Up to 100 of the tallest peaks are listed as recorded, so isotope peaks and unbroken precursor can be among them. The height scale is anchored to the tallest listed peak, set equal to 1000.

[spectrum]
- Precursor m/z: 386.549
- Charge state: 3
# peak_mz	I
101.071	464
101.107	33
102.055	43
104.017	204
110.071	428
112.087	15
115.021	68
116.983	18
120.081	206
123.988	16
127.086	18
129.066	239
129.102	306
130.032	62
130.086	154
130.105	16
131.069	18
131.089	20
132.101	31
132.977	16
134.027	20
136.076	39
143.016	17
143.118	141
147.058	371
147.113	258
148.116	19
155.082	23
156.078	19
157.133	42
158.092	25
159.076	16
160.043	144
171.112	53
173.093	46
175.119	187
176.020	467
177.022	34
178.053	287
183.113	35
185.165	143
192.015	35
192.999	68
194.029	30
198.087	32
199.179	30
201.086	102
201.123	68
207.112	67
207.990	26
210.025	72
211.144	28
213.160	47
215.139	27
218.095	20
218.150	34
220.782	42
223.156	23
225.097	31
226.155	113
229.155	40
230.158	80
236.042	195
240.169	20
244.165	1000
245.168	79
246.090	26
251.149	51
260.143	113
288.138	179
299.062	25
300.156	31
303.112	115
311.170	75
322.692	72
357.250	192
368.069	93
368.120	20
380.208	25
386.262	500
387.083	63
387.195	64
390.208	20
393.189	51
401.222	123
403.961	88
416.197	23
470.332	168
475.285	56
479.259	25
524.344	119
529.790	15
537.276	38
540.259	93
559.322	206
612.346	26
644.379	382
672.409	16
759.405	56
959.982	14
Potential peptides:
- VAEVFHSVAAK	confident, 99%
PTMs: none
Formula: C53H84N14O15
Calculated monoisotopic mass: 1156.6241 Da
Matched intensity: 19%
Cleavages seen: 8 of 10
Neutral mass: 1156.625 Da
Order taken from the database: S7-A9
Explained peaks: 101.107 [imm K], 102.055 [imm E], 110.071 [imm H], 120.081 [imm F], 129.102 [y1-18], 130.086 [y1-17], 130.105 [y1-18 iso1], 131.089 [y1-17 iso1], 143.118 [a2], 147.113 [y1], 148.116 [y1 iso1], 171.112 [b2], 201.123 [y2-17], 218.150 [y2], 300.156 [b3], 380.208 [y7^2], 475.285 [y5], 529.790 [y10^2], 612.346 [y6], 759.405 [y7]

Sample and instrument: Proteolytic enzyme: trypsin. MS used: Orbitrap Fusion. The peak lists were processed by MaxQuant, which moves fragments of known charge to their 1+ m/z.